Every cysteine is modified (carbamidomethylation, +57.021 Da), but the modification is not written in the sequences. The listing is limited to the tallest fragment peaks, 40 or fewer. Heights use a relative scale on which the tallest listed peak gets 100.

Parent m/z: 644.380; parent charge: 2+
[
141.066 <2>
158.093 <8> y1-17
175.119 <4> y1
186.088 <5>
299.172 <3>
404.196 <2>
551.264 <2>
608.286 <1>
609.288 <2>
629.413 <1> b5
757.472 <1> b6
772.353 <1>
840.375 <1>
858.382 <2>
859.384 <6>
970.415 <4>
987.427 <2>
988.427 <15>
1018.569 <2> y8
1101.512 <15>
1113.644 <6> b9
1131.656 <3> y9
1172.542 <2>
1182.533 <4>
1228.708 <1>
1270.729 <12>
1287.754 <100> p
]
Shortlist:
  RLFLVQLQDR, probability 90%
Modifications: none | Formula: C58H98N18O15 | Calculated monoisotopic mass: 1286.7459 Da | Explained intensity: 61% | Cleavages seen: 5 of 9 | Measured neutral mass: 1286.745 Da

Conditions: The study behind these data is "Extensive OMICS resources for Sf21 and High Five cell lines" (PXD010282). Organisms in this study: Spodoptera frugiperda and Trichoplusia ni. The sample: strain: High Five; material: cells; extract: tryptic peptides, high pH reversed-phase prefractionated; method: MaxQuant Andromeda peak list, HCD FTMS. Enzymatic digestion was performed using trypsin. Fragments with a clear isotope pattern were recalculated as singly charged ions.